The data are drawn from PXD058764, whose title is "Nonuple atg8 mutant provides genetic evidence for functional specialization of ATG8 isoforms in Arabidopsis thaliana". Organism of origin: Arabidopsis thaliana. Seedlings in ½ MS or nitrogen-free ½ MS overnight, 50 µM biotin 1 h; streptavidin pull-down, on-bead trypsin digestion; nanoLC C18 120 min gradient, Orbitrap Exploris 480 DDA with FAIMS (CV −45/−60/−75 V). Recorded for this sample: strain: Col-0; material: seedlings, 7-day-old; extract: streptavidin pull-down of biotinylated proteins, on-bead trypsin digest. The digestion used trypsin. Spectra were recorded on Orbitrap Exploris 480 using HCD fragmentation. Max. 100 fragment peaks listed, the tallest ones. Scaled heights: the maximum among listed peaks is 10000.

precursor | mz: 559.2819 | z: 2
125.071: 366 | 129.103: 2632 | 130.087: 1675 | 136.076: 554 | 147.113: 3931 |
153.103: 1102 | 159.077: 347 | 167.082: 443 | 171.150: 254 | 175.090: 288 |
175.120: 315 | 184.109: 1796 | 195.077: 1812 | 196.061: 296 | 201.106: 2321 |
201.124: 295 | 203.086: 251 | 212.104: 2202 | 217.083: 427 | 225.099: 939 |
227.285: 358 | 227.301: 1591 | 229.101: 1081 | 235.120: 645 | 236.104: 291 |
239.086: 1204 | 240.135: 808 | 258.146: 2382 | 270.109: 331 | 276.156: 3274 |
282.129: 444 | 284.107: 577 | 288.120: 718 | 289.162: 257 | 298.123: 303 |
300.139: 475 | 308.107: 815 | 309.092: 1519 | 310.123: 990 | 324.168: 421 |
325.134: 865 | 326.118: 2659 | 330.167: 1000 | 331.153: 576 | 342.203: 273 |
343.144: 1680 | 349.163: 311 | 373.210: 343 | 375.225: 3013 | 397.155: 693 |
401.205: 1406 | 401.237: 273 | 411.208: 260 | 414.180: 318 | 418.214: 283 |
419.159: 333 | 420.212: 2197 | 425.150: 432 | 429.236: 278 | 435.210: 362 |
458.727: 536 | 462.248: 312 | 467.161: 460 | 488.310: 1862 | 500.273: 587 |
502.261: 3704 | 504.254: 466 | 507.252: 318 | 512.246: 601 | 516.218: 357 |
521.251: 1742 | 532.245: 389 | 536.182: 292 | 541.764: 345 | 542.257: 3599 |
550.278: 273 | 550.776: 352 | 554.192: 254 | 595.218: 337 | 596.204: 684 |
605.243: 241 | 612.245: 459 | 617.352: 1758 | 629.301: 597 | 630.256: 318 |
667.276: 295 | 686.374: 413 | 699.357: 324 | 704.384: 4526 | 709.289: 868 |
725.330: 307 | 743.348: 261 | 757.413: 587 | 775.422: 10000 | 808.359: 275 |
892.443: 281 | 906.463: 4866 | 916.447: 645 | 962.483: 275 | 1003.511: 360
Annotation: 147.11 -> y(1) | 276.16 -> y(2) | 375.23 -> y(3) | 488.31 -> y(4) | 617.35 -> y(5) | 704.38 -> y(6) | 775.42 -> y(7) | 906.46 -> y(8) | 1003.51 -> y(9) | 502.26 -> y(9)^2 | 212.10 -> b(2) | 343.14 -> b(3) | 414.18 -> b(4) | 630.26 -> b(6) | 743.35 -> b(7) | 129.10 -> y(1)-H2O | 130.09 -> y(1)-NH3 | 258.15 -> y(2)-H2O | 686.37 -> y(6)-H2O | 757.41 -> y(7)-H2O | 195.08 -> b(2)-NH3 | 325.13 -> b(3)-H2O | 326.12 -> b(3)-NH3 | 397.16 -> b(4)-NH3 | 612.25 -> b(6)-H2O | 725.33 -> b(7)-H2O | 184.11 -> a(2) | 550.28 -> precursor-H2O^2 | 159.08 -> internal AS | 175.09 -> internal MA-CO | 201.11 -> internal PM-CO | 203.09 -> internal MA | 217.08 -> internal SE | 229.10 -> internal PM | 270.11 -> internal ASE-H2O | 288.12 -> internal ASE | 300.14 -> internal PMA | 330.17 -> internal SEI | 342.20 -> internal EIV | 401.21 -> internal ASEI | 419.16 -> internal MASE | 429.24 -> internal SEIV | 629.30 -> internal PMASEI | 550.78 -> precursor-H2O^2+i
Assignment: NPMASEIVEK (prob. 99%)
Molecular formula: C47H80N12O17S
Theoretical neutral mass: 1116.5485 Da
Precursor error: +0.7 ppm
Share of listed intensity explained: 67%
Bonds covered: 9 of 9
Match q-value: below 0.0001
Precursor neutral mass: 1116.549 Da